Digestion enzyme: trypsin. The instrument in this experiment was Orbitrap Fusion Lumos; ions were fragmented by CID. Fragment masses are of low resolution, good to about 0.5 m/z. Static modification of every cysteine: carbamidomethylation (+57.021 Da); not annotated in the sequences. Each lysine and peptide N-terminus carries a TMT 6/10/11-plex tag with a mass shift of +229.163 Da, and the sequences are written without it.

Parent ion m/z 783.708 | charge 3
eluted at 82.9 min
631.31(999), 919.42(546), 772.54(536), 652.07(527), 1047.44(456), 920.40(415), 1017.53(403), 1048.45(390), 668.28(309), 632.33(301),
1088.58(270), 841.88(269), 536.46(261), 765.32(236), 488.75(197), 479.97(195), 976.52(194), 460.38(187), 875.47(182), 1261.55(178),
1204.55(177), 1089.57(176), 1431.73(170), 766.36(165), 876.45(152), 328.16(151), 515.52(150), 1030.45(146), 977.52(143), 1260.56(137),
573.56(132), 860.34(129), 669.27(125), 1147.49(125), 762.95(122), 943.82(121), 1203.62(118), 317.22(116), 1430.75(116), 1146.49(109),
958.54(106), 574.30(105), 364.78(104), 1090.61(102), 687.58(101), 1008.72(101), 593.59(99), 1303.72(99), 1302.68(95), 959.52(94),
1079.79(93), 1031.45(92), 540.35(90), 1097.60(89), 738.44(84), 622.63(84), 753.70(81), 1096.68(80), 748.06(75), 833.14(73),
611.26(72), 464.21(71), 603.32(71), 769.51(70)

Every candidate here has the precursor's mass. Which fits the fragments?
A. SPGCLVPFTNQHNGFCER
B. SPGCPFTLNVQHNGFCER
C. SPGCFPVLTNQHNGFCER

B
Matched b and y ion counts: 14 for A, 21 for B and 14 for C.

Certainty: high, 99%
Annotated peaks:
- y(3), 464.21
- y(4), 611.26
- y(5), 668.28
- y(7), 919.42
- y(7)++, 460.38
- y(8), 1047.44
- y(9), 1146.49
- y(10), 1260.56
- y(11)++, 687.58
- b(1), 317.22
- b(4), 631.31
- b(6), 875.47
- b(7), 976.52
- b(9), 1203.62
- b(10), 1302.68
- b(10)++, 652.07
- b(11), 1430.75
- b(13)++, 841.88
- b(15)++, 943.82
- y(6)-NH3, 765.32
- y(8)-NH3, 1030.45
- b(7)-H2O, 958.54
- b(13)-NH3++, 833.14
- a(4), 603.32
- b(4) isotope, 632.33
- y(5) isotope, 669.27
- b(7) isotope, 977.52
- y(8)-NH3 isotope, 1031.45